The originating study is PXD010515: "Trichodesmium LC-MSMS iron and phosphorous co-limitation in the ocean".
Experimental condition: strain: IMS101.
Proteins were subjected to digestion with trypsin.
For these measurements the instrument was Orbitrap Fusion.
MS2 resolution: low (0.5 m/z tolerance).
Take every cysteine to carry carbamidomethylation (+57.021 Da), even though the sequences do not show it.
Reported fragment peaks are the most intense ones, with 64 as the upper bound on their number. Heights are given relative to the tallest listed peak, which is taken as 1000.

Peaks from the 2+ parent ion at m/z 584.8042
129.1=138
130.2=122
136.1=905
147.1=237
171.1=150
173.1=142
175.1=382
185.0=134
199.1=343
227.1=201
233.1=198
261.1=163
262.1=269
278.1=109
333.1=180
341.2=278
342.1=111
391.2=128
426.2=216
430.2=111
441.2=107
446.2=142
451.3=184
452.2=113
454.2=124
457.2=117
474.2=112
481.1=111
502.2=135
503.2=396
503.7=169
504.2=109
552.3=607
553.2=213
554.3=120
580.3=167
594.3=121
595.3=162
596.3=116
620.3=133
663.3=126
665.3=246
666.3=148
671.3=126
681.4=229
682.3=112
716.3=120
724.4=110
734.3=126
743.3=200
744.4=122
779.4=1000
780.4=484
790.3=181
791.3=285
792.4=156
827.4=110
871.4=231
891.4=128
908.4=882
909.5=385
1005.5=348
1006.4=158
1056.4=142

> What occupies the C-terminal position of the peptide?
It is arginine (R).

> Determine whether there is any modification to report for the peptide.
No.

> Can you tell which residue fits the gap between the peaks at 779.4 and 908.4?
The gap is 129.0, which matches glutamate (E), residue mass 129.0.

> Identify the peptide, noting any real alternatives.
YPENITLYR
Assignment confidence: 0.99

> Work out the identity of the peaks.
y1 = 175.1, a2 = 233.1, b2 = 261.1, y5²⁺ = 333.1, y3 = 451.3, y8²⁺ = 503.2, y4 = 552.3, y4 M+1 = 553.2, y5 = 665.3, y6 = 779.4, y6 M+1 = 780.4, y7-NH3 = 891.4, y7 = 908.4, y7 M+1 = 909.5, y8 = 1005.5, y8 M+1 = 1006.4

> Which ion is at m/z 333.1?
The ion y5²⁺ gives the peak at m/z 333.1; it corresponds to the last 5 residues (ITLYR), charge 2+.

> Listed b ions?
b2.

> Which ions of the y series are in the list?
y1, y3, y4, y5, y6, y7 and y8.

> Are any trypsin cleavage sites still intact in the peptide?
Count: 0.